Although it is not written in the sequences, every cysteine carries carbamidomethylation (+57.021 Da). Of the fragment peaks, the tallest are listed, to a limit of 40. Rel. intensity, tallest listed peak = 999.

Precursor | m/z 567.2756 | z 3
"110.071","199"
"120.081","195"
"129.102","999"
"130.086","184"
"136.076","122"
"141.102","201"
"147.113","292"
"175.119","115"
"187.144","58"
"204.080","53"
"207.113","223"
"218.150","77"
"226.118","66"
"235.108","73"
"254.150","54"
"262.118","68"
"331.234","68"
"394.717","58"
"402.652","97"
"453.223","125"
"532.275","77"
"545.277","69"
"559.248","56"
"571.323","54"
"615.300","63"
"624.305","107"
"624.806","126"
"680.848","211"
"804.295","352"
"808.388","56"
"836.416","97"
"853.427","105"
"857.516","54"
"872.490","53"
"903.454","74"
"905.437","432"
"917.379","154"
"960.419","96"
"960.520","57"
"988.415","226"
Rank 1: unknown
Observed mass: 1698.805 Da

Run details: Source organism: Borreliella burgdorferi. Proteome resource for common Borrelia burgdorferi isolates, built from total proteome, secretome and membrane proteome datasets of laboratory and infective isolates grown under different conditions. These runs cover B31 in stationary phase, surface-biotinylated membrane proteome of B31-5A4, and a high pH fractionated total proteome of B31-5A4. Conditions of this sample: run type: fraction series; strain: B31-5A4; extract: total proteome, high pH reversed-phase fractionation; fraction: fraction 2.